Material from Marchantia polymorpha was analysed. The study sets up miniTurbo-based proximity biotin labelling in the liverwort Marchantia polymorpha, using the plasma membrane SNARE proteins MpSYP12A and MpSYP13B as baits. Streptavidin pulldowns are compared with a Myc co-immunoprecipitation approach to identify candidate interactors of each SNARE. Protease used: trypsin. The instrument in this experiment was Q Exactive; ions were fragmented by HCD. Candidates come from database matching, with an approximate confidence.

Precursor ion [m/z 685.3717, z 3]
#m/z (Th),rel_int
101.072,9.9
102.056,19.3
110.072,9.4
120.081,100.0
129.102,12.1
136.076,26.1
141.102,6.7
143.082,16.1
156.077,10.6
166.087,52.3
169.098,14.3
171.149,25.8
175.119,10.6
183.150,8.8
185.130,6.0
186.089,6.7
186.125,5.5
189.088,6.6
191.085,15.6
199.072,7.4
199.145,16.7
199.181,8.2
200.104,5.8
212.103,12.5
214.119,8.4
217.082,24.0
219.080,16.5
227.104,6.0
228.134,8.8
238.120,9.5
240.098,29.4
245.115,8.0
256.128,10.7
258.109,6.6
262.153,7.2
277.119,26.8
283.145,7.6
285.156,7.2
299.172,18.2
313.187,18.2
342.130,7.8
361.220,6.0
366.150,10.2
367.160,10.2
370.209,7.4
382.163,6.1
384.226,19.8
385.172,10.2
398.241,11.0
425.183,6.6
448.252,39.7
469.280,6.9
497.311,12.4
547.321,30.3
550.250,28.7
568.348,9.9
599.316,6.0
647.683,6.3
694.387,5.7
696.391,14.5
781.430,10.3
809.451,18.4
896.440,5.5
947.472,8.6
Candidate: VVNALAQPIDGKGQIPASEF (90%)
Molecular formula: C92H148N24O29
Calculated monoisotopic mass: 2053.0844 Da
Mass error: +4.3 ppm
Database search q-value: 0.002
Precursor neutral mass: 2053.093 Da
Peptide ends: one end was not made by the enzyme
Order not fixed by the main ion series: Q7-I15, P16-A17, S18-E19
Assigned peaks: 101.072: immonium Q | 102.056: immonium E | 120.081: immonium F | 166.087: y1 | 171.149: a2 | 199.145: b2 | 238.120: int PAS-H2O | 256.128: int PAS | 277.119: y2-H2O | 285.156: int VNA | 299.172: int NAL | 313.187: b3 | 370.209: int NALA | 382.163: y3 | 384.226: b4 | 385.172: int PASE | 398.241: int VNAL | 497.311: b5 | 550.250: y5 | 568.348: b6